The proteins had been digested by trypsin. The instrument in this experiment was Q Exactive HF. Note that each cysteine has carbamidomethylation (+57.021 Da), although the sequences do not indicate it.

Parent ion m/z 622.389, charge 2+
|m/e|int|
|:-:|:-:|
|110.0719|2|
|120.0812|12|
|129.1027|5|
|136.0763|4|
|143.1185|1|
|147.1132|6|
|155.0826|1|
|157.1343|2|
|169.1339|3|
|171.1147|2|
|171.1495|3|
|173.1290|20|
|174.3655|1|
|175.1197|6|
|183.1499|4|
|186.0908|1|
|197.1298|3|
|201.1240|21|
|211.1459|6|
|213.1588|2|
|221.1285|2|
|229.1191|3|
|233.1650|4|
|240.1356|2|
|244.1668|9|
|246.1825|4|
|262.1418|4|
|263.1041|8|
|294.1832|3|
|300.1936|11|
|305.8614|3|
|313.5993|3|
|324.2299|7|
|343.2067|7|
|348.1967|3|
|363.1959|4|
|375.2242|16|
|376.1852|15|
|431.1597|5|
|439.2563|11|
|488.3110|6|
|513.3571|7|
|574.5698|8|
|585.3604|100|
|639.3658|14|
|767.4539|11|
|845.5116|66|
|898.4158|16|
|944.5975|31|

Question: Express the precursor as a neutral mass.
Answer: 1242.763 Da, calculated as (m/z − 1.00728) × 2.

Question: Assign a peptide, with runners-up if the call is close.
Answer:
1) SLVVFLPLLDK, probability 0.99

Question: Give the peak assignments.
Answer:
m/z 585.3604: y5
m/z 845.5116: y7
m/z 944.5975: y8
m/z 201.1240: b2
m/z 173.1290: a2
m/z 375.2242: y3
m/z 120.0812: immonium F
m/z 300.1936: b3
m/z 439.2563: internal PLLD
m/z 324.2299: internal LPL
m/z 488.3110: y4
m/z 211.1459: internal LP
m/z 147.1132: y1
m/z 129.1027: y1-H2O
m/z 183.1499: internal LP-CO
m/z 262.1418: y2
m/z 229.1191: internal LD
m/z 213.1588: internal LV

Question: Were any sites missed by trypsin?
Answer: Zero.

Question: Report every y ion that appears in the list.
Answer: y1, y2, y3, y4, y5, y7 and y8.